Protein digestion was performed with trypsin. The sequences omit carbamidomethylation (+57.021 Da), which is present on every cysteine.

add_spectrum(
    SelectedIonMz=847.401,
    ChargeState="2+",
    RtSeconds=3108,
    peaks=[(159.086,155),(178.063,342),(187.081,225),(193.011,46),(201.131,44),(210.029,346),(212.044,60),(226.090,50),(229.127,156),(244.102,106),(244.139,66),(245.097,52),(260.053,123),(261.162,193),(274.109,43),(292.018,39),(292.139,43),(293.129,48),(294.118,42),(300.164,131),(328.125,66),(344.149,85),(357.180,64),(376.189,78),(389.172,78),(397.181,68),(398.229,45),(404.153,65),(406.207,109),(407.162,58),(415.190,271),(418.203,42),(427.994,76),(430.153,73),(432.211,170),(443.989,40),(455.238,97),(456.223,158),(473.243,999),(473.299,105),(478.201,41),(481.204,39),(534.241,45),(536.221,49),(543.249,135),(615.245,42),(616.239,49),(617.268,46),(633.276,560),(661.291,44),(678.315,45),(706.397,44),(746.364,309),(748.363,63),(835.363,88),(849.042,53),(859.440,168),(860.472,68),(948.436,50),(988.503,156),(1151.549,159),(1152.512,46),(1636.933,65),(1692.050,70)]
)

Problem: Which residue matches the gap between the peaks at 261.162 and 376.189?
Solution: Delta = 115.027; match: aspartate (D) (residue mass 115.027).

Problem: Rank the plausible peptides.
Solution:
#1 ADLDQYELLCPDNK - 99%

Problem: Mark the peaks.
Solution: 244.102 internal DQ, 244.139 y2-NH3, 261.162 y2, 292.139 internal QY, 300.164 b3, 344.149 internal DLD, 357.180 internal LDQ, 376.189 y3, 397.181 b4-H2O, 406.207 internal YEL, 407.162 internal DQY, 415.190 b4, 455.238 y4-H2O, 456.223 y4-NH3, 473.243 y4, 543.249 b5, 616.239 y5-NH3, 633.276 y5, 746.364 y6, 835.363 b7, 859.440 y7, 948.436 b8, 988.503 y8, 1151.549 y9

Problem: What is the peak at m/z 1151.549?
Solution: That's y9 at m/z 1151.549, in other words the last 9 residues (YELLCPDNK), charge 1+.

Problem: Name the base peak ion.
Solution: m/z 473.243 corresponds to y4, i.e. the last 4 residues (PDNK), charge 1+.

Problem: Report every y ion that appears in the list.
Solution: y2, y3, y4, y5, y6, y7, y8 and y9.